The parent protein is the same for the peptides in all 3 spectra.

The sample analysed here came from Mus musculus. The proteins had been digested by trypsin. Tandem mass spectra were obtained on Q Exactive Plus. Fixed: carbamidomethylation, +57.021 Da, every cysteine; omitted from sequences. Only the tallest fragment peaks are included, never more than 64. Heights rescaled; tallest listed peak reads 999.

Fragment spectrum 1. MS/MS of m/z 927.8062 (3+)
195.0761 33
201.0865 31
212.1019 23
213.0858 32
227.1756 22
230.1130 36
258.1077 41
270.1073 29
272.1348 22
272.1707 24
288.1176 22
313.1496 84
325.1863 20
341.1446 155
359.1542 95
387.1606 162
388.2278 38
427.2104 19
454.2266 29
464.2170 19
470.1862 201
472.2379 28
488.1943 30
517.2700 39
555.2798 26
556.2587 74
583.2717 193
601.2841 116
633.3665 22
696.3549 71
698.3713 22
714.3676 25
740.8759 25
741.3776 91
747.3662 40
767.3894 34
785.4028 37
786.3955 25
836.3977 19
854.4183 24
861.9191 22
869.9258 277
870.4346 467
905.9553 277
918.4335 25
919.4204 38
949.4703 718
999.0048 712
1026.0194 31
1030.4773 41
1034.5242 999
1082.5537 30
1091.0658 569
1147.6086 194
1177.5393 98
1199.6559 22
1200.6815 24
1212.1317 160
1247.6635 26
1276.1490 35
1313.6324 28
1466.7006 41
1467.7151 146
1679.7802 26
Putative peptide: ETGAELLAVSAPALQGSRPGETEENVR
Conf.: almost certain
Explained peaks: 1034.52 = y20++; 949.47 = y18++; 999.00 = y19++; 1091.07 = y21++; 870.43 = y16++; 905.96 = y17++; 470.19 = b5-H2O; 1147.61 = y22++; 583.27 = b6-H2O; 1212.13 = y23++; 341.14 = b4-H2O; 601.28 = b6; 359.15 = b4; 696.35 = b7-H2O; 1030.48 = y9; 258.11 = internal GAE; 747.37 = y6; 517.27 = y4; 388.23 = y3; 785.40 = b8; 230.11 = internal TGA; 1276.15 = y25++; 767.39 = b8-H2O; 213.09 = b2-H2O; 1026.02 = y20-NH3++; 201.09 = internal AE; 1082.55 = y21-NH3++; 488.19 = b5; 270.11 = b3-H2O; 1247.66 = y24++; 714.37 = b7; 786.40 = y14++; 212.10 = internal TGA-H2O; 227.18 = internal LL; 861.92 = y16-NH3++; 288.12 = b3

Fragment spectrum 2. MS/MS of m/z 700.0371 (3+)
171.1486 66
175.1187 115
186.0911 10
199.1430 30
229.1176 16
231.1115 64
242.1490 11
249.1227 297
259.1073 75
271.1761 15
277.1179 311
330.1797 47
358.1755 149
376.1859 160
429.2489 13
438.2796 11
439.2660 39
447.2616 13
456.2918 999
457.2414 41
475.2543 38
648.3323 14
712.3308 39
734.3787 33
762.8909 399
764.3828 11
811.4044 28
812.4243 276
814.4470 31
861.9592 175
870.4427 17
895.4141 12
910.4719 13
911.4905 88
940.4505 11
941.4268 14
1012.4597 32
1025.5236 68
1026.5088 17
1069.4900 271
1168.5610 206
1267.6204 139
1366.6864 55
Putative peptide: EFVVVGATNRPDELDPALR
Conf.: almost certain
Explained peaks: 456.29 = y4; 762.89 = y14++; 277.12 = b2; 249.12 = a2; 812.42 = y15++; 861.96 = y16++; 376.19 = b3; 358.18 = b3-H2O; 175.12 = y1; 911.49 = y17++; 259.11 = b2-H2O; 1025.52 = y9; 171.15 = internal VV-CO; 457.24 = b4-H2O; 439.27 = y4-NH3; 475.25 = b4; 734.38 = y13++; 199.14 = internal VV; 229.12 = internal LD; 271.18 = y2-NH3; 648.33 = y11++; 447.26 = a4; 438.28 = y4-H2O

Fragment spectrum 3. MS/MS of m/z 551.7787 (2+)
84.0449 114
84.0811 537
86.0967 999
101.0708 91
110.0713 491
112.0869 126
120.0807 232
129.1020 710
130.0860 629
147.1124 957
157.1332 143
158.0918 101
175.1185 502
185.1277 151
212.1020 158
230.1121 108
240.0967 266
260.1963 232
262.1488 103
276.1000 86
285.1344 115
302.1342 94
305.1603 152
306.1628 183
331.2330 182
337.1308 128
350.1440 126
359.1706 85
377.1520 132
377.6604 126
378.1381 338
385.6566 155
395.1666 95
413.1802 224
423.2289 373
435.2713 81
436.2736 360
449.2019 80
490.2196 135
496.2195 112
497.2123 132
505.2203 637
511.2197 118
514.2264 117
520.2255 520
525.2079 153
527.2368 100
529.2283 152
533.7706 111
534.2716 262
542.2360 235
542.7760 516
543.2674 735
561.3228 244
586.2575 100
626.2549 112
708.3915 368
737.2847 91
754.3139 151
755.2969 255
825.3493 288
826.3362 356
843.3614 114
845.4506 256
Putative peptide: QEHFTEALK
Conf.: almost certain
Explained peaks: 86.10 = immonium L/I; 147.11 = y1; 543.27 = parent-NH3++; 129.10 = y1-H2O; 130.09 = y1-NH3; 84.08 = immonium K-NH3; 542.78 = parent-H2O++; 110.07 = immonium H; 423.23 = y7++; 708.39 = y6; 826.34 = b7-NH3; 378.14 = b3-NH3; 825.35 = b7-H2O; 240.10 = b2-H2O; 845.45 = y7; 755.30 = b6-NH3; 561.32 = y5; 542.24 = b4; 260.20 = y2; 120.08 = immonium F; 413.18 = b7-H2O++; 331.23 = y3; 525.21 = b4-NH3; 185.13 = internal AL; 754.31 = b6-H2O; 157.13 = internal AL-CO; 377.15 = b3-H2O; 377.66 = b6-H2O++; 285.13 = internal HF; 84.04 = immonium E-H2O; 843.36 = b7; 626.25 = b5-NH3; 230.11 = a2; 395.17 = b3; 302.13 = internal TEA; 101.07 = a1; 449.20 = internal FTEA

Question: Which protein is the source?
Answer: ATPase family gene 2 protein homolog B (Afg2b, A0A7N9VSG0).

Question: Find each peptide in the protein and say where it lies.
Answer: ETGAELLAVSAPALQGSRPGETEENVR (250-276), EFVVVGATNRPDELDPALR (332-350), QEHFTEALK (711-719).

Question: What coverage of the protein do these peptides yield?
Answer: Of the 747 residues in the protein, the peptides cover 55, or 7%.